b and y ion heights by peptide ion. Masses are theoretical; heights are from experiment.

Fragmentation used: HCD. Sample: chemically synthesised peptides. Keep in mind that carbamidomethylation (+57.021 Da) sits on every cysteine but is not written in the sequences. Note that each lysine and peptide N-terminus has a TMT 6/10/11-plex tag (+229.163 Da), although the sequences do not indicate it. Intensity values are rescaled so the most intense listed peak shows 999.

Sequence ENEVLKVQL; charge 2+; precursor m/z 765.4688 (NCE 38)
132.102	20	y1
260.160	30	y2
359.213	440	b1
473.256	200	b2
586.366	999	y8^2
602.298	649	b3
635.892	559	b7^2
699.922	529	b8^2
701.367	589	b4
716.487	340	y4
814.451	440	b5
829.571	250	y5
928.639	120	y6
1057.682	50	y7
1171.709	130	b6

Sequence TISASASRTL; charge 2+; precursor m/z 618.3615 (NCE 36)
132.102	60	y1
233.150	380	y2
331.218	789	b1
389.251	50	y3
444.302	360	b2
476.283	70	y4
502.290	999	b8^2
531.334	290	b3
547.320	100	y5
552.814	370	b9^2
602.371	340	b4
634.352	170	y6
689.403	380	b5
705.389	180	y7
760.440	330	b6
792.421	490	y8
847.472	200	b7
905.505	400	y9

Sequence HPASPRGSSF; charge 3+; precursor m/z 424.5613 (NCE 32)
166.086	170	y1
184.118	110	b1^2
232.645	80	b2^2
253.118	40	y2
268.163	80	b3^2
311.679	30	b4^2
360.206	20	b5^2
367.229	999	b1
438.256	20	b6^2
453.227	80	y9^2
464.282	10	b2
510.283	50	b8^2
535.319	20	b3
553.273	30	y5
553.799	130	b9^2
622.351	30	b4
650.326	380	y6
737.358	709	y7
808.395	440	y8
905.448	100	y9

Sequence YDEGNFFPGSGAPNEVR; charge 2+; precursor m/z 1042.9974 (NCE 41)
175.119	669	y1
274.187	759	y2
393.234	350	b1
403.230	80	y3
508.260	999	b2
614.326	280	y5
637.303	350	b3
685.363	90	y6
694.325	200	b4
742.384	130	y7
808.367	839	b5
829.416	60	y8
886.438	70	y9
955.436	410	b6
983.490	430	y10
1102.504	210	b7
1130.559	100	y11
1277.627	40	y12
1448.692	70	y14
1577.734	50	y15

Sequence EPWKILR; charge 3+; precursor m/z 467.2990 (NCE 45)
175.119	999	y1
288.203	113	y2
359.213	829	b1
379.776	19	y4^2
401.287	94	y3
456.266	170	b2
472.816	57	y5^2
500.305	452	b4^2
521.342	283	y6^2
556.847	38	b5^2
613.389	132	b6^2
642.345	113	b3
758.545	19	y4
944.624	38	y5
1041.677	75	y6